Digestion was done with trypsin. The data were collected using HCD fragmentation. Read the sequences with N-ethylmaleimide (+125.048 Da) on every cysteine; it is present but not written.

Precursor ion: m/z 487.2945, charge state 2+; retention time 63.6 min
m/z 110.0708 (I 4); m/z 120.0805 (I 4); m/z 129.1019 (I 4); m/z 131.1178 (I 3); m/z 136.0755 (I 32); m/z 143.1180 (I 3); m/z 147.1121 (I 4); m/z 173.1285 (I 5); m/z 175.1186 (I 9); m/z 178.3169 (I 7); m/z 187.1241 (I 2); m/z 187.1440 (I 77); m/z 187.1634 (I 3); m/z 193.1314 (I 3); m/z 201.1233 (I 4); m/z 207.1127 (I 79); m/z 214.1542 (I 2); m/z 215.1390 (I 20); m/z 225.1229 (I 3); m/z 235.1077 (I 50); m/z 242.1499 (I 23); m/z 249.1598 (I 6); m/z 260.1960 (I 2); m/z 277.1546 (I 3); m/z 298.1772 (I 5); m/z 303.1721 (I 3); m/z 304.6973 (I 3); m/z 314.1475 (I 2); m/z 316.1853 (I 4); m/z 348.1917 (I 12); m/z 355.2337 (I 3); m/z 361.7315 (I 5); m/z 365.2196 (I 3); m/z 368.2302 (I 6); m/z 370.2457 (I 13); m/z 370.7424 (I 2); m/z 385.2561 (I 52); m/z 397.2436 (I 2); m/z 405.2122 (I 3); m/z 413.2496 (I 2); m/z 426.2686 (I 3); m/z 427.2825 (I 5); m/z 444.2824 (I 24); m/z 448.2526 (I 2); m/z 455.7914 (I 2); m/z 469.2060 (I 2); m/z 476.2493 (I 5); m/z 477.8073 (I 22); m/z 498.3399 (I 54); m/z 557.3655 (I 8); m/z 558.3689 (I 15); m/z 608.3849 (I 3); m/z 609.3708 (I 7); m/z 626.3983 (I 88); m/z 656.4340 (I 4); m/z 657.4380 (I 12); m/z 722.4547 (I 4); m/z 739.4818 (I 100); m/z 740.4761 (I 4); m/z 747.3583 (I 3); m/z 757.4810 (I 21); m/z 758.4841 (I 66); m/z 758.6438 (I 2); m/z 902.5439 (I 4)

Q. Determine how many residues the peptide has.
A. Number of residues: 8.

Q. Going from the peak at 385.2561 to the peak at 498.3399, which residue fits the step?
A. Gap of 113.0838 observed, consistent with residue mass 113.0841 for leucine or isoleucine (L/I).

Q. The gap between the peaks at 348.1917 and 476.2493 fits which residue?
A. It works out to 128.0576, which fits glutamine (Q) (residue mass 128.0586).

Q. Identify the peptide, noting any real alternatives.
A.
* AYLQIPLR	high

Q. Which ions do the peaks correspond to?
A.
imm. Y	136.0755
y(1)	175.1186
a(2)	207.1127
LQ-28 internal	214.1542
b(2)	235.1077
LQ internal	242.1499
YL-28 internal	249.1598
YL internal	277.1546
b(3)	348.1917
LQI internal	355.2337
y(6)-17^2	361.7315
y(3)-17	368.2302
y(6)^2	370.2457
y(3)	385.2561
YLQ internal	405.2122
a(4)	448.2526
b(4)	476.2493
y(4)	498.3399
y(5)-17	609.3708
y(5)	626.3983
y(6)-17	722.4547
y(6)	739.4818
y(7)	902.5439
Probably mixed in: TLTVIPSLK, 2+, precursor 486.31. Ions: y(1) 147.1121, b(2) 215.1390, y(2) 260.1960, b(3) 316.1853, y(4) 444.2824, y(5) 557.3655, y(6) 656.4340, y(7) 757.4810